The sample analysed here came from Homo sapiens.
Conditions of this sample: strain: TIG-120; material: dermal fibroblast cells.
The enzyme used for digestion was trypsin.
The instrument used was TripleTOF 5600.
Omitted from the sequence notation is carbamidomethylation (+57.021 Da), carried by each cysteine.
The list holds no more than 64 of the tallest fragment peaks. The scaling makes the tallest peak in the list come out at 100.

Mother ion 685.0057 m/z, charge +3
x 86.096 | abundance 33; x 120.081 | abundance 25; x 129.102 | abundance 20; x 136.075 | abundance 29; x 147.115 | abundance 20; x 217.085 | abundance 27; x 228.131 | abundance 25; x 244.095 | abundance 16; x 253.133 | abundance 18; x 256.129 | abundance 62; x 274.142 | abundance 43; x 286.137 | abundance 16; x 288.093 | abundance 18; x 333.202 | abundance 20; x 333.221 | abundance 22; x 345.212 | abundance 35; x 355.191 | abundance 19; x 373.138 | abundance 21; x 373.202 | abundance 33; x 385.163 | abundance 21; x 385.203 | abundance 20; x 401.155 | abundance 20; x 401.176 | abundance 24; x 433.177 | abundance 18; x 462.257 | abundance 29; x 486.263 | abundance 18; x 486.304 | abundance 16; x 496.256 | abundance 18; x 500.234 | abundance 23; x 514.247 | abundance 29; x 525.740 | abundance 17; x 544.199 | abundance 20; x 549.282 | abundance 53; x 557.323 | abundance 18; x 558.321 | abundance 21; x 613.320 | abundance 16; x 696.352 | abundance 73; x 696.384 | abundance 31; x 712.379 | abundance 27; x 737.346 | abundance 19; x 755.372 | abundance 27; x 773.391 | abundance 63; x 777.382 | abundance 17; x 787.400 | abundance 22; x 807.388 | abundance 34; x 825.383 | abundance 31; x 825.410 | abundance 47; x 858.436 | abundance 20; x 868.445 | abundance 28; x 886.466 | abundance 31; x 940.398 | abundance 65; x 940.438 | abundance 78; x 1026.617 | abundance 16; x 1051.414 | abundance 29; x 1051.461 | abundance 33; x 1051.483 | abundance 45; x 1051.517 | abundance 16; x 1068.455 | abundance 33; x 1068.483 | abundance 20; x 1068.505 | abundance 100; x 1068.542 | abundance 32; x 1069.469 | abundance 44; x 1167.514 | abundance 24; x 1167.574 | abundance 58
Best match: SSVVLDDGLVQDEFSESVK
Chance of being right: 99%
Also possible: none in contention
Modifications: none; Formula: C88H141N21O35; Theoretical neutral mass: 2051.9899 Da; Mass error: +2.6 ppm; Intensity explained: 43%; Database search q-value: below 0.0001; Order not fixed by the main ion series: S1-V3, D6-L9, S17-V18
Interpreted peaks: 86.10 (imm L/I); 120.08 (imm F); 129.10 (y1-H2O+); 147.12 (y1+); 256.13 (b3-H2O+); 274.14 (b3+); 333.22 (y3+); 355.19 (b4-H2O+); 373.14 (internal QDE); 373.20 (b4+); 462.26 (y4+); 486.30 (b5+); 525.74 (y9-H2O++); 549.28 (y5+); 696.35 (y6+); 755.37 (b8-H2O+); 807.39 (y7-H2O+); 825.41 (y7+); 868.45 (b9-H2O+); 886.47 (b9+); 940.44 (y8+); 1051.46 (y9-NH3+); 1068.48 (y9+); 1167.57 (y10+)